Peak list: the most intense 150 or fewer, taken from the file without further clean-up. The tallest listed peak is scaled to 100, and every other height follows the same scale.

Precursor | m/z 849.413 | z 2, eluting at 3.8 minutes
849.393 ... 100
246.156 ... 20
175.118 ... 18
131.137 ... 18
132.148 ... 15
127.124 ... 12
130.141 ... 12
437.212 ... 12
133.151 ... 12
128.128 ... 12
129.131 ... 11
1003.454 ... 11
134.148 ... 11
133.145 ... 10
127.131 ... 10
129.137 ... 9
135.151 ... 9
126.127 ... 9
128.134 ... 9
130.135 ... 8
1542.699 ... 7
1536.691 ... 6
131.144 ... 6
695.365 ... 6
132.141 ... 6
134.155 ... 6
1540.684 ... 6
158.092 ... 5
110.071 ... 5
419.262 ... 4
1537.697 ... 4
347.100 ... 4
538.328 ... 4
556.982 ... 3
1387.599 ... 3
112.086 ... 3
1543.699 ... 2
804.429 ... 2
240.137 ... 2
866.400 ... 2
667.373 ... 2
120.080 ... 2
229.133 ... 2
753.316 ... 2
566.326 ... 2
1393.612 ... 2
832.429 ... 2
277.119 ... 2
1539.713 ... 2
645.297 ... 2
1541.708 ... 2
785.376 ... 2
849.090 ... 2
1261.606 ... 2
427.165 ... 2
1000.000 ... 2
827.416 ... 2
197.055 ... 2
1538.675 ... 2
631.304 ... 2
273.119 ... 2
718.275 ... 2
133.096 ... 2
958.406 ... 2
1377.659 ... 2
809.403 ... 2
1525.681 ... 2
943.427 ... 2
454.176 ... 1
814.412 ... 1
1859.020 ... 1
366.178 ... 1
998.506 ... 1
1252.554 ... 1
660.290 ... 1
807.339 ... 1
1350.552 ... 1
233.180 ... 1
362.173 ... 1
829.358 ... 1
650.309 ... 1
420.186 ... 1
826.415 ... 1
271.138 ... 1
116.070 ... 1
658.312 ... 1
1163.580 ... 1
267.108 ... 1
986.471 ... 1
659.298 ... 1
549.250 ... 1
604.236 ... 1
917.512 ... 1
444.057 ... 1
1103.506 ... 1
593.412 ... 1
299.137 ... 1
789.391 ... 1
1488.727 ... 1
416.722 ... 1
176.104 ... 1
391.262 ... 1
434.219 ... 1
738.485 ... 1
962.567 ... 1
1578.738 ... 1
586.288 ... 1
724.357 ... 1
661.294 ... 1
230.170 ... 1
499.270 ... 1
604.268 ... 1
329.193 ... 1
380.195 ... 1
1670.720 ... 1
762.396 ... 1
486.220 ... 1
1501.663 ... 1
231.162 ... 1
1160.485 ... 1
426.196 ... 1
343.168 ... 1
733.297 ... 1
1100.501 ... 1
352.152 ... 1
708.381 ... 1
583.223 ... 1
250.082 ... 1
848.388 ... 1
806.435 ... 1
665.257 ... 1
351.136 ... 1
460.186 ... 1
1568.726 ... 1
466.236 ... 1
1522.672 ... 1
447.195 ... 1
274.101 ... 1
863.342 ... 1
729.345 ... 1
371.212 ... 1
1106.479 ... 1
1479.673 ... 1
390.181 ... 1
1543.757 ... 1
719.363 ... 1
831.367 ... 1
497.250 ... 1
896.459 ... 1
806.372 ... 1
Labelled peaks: y1+ at 175.118 | y3+ at 437.212 | y6+ at 753.316 | y7+ at 866.400 | y8+ at 1003.454 | b1+ at 419.262 | b2+ at 566.326 | b3+ at 695.365 | b4+ at 832.429 | b8+ at 1261.606 | b8++ at 631.304 | y1-NH3+ at 158.092 | y2-NH3+ at 273.119 | y3-NH3+ at 420.186 | b4-H2O+ at 814.412 | a1+ at 391.262 | a2+ at 538.328 | a3+ at 667.373 | a4+ at 804.429 | immonium H at 110.071 | immonium R-NH3 at 112.086 | immonium F at 120.080 | reporter ion at 126.127 | reporter ion at 127.124 | reporter ion at 127.131 | reporter ion at 128.128 | reporter ion at 128.134 | reporter ion at 129.131 | reporter ion at 129.137 | reporter ion at 130.135 | reporter ion at 130.141 | reporter ion at 131.137 | reporter ion at 131.144 | reporter ion at 132.141 | reporter ion at 132.148 | reporter ion at 133.145 | reporter ion at 133.151 | reporter ion at 134.148 | reporter ion at 134.155 | reporter ion at 135.151
Peptide: [TMTpro]-NFEHLNSDFDR (prob. 99%)
Modified residues: a TMTpro tag on the N-terminus | Chemical formula: C68[13C]7H109N19[15N]2O24 | Calculated mass: 1696.8130 Da | Intensity explained: 50% | Cleavages seen: 7 of 10 | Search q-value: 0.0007 | Protein: NADP-dependent malic enzyme (ME1, P48163) | Species: Homo sapiens | Measured neutral mass: 1696.811 Da | Order not shown by the fragments: N6-D8, F9-D10

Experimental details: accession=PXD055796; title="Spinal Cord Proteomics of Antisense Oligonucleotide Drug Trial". organism=Homo sapiens. Protease used: trypsin. These are HCD spectra acquired on Orbitrap Astral.